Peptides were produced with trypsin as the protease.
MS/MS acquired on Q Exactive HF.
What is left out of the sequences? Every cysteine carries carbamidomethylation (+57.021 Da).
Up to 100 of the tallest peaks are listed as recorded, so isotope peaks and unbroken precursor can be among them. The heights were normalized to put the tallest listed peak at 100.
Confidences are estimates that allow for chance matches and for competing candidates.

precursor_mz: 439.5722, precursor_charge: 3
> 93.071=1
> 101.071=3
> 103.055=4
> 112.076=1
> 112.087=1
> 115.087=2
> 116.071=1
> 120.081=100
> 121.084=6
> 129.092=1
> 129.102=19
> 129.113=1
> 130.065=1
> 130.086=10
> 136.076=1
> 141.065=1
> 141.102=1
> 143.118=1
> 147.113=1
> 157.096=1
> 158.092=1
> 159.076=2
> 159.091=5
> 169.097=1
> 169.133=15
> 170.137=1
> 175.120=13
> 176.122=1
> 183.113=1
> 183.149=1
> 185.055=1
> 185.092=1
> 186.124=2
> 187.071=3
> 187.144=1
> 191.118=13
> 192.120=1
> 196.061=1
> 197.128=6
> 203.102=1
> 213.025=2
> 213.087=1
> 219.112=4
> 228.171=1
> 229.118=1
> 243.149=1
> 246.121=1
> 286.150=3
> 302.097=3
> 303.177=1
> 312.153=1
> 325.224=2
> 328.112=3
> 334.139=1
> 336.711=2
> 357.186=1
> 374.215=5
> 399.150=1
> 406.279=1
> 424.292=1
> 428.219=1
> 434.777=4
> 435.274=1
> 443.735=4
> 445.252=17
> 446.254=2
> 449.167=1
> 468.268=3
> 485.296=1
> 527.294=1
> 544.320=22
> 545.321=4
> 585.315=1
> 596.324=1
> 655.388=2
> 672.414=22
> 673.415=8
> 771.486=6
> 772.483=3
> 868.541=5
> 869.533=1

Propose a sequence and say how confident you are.
FADDPVKVAAQR [firm, 99%]

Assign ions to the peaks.
imm(Q) at 101.07; imm(R-NH3) at 112.09; imm(F) at 120.08; imm(F) 13C at 121.08; imm(R) at 129.11; y1-NH3 at 158.09; internal-AD-CO at 159.08; internal-PV-CO at 169.13; internal-PV-CO 13C at 170.14; y1 at 175.12; y1 13C at 176.12; internal-DP-CO at 185.09; internal-AD at 187.07; a2 at 191.12; a2 13C at 192.12; internal-PV at 197.13; internal-DP at 213.09; b2 at 219.11; internal-VK at 228.17; y2-NH3 at 286.15; internal-ADD at 302.10; y2 at 303.18; internal-DPV at 312.15; internal-PVK at 325.22; internal-DDP at 328.11; b3 at 334.14; y6++ at 336.71; y3-NH3 at 357.19; y3 at 374.22; internal-ADDP at 399.15; internal-PVKV at 424.29; y4-NH3 at 428.22; y8++ at 434.78; y4 at 445.25; y4 13C at 446.25; b4 at 449.17; y5-NH3 at 527.29; y5 at 544.32; y5 13C at 545.32; y11++ at 585.32; y6-NH3 at 655.39; y6 at 672.41; y6 13C at 673.42; y7 at 771.49; y7 13C at 772.48; y8 at 868.54

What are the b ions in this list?
b2, b3 and b4.

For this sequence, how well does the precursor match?
The m/z should be 439.5701 in theory, so the error is +4.8 ppm.